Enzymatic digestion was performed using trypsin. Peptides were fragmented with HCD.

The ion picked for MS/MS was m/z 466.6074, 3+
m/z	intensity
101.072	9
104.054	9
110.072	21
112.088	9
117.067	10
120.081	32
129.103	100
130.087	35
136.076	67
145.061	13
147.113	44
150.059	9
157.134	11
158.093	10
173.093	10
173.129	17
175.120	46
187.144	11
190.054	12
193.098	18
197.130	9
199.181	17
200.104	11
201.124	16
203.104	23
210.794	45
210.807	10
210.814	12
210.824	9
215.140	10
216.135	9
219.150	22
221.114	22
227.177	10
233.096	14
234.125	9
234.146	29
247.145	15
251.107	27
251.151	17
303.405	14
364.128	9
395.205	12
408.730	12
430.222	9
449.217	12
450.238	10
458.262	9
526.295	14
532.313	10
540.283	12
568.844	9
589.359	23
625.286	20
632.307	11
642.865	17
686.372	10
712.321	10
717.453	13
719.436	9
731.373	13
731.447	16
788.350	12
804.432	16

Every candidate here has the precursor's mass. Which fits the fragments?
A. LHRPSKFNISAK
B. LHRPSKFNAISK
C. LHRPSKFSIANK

B, sequence LHRPSKFNAISK. Match counts for b and y ions: 5 for A, 7 for B and 5 for C.

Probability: 0.99
Marked peaks: H immonium (110.07), R-NH3 immonium (112.09), F immonium (120.08), y1-H2O (129.10), y1-NH3 (130.09), y1 (147.11), y4-NH3++ (201.12), y2-H2O (216.14), y2 (234.15), b2 (251.15), b9++ (526.30), y5 (532.31), y11++ (642.87), b6 (719.44)